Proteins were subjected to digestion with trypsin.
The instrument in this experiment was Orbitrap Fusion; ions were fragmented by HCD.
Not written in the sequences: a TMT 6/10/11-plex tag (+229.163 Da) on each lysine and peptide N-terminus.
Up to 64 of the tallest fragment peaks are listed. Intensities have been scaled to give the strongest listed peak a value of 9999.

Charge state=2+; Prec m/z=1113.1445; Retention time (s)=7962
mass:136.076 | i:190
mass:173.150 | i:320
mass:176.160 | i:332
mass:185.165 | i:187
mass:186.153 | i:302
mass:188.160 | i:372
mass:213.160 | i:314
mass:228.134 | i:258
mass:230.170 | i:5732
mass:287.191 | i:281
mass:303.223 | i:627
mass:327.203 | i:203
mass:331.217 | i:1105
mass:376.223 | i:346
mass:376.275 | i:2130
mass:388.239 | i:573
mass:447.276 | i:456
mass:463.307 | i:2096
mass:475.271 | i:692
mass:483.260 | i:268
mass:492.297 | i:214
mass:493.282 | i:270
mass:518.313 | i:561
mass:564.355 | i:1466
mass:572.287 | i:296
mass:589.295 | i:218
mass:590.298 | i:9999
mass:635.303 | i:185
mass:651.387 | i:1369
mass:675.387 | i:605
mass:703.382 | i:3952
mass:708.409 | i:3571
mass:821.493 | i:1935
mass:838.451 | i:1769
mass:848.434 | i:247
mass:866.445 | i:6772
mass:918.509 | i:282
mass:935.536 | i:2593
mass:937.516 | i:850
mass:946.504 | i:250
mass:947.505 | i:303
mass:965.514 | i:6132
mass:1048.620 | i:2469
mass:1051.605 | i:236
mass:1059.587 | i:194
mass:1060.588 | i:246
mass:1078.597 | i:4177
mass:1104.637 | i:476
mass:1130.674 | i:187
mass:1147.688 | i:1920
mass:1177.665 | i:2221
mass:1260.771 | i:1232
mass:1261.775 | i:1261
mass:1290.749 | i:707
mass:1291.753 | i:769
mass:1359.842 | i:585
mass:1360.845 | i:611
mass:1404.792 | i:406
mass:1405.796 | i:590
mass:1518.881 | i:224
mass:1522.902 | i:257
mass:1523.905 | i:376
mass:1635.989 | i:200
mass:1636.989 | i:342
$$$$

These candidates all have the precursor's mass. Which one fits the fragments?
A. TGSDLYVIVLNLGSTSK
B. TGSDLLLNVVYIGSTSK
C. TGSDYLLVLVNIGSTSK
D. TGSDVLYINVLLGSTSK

Answer: A (TGSDLYVIVLNLGSTSK). Series b and y, matched ions: 24 for A, 14 for B, 18 for C and 16 for D.

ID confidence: 99%
Peaks accounted for: immonium Y 136.08, internal-VI-CO 185.17, internal-VI 213.16, internal-LN 228.13, whole tag 230.17, a1 303.22, internal-VLN 327.20, b1 331.22, internal-LYV 376.22, y1 376.28, b2 388.24, a3 447.28, y2 463.31, b3 475.27, y3 564.36, b4-H2O 572.29, b4 590.30, y4 651.39, a5 675.39, b5 703.38, y5 708.41, y6 821.49, a6 838.45, b6-H2O 848.43, b6 866.45, y7-NH3 918.51, y7 935.54, a7 937.52, b7-H2O 947.51, b7 965.51, y8 1048.62, b8-H2O 1060.59, b8 1078.60, p-NH3++ 1104.64, y9 1147.69, b9 1177.67, y10 1260.77, y10 M+1 1261.78, b10 1290.75, b10 M+1 1291.75, y11 1359.84, y11 M+1 1360.85, b11 1404.79, b11 M+1 1405.80, y12 1522.90, y12 M+1 1523.91, y13 1635.99, y13 M+1 1636.99